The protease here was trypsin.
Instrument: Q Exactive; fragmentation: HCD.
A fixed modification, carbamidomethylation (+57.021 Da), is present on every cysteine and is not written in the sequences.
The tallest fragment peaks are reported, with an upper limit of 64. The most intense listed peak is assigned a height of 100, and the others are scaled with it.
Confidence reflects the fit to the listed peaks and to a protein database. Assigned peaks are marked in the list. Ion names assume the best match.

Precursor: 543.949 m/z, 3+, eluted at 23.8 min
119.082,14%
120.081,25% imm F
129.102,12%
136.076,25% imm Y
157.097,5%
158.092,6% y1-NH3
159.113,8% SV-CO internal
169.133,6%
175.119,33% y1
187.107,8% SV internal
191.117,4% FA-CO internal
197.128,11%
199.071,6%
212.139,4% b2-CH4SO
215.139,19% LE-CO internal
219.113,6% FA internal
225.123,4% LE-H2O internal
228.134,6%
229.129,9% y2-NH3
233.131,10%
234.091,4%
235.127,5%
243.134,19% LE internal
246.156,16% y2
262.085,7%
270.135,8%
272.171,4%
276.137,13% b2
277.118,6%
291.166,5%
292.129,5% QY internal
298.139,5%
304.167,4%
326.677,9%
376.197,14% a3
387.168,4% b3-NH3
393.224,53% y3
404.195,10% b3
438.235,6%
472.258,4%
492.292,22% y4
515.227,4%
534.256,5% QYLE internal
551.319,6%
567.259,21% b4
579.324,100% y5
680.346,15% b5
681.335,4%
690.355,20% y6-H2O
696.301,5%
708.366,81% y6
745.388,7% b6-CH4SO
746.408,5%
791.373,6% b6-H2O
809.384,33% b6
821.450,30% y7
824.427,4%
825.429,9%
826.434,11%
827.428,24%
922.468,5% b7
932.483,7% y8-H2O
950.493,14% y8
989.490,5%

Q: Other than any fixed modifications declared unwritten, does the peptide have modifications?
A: Yes. The peptide carries the following: oxidation on M1.

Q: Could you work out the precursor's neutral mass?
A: 1628.825 Da, the result of (m/z minus 1.00728) times 3.

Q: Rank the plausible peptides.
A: M(+15.99)KQYLEIESVFAR
ID confidence: high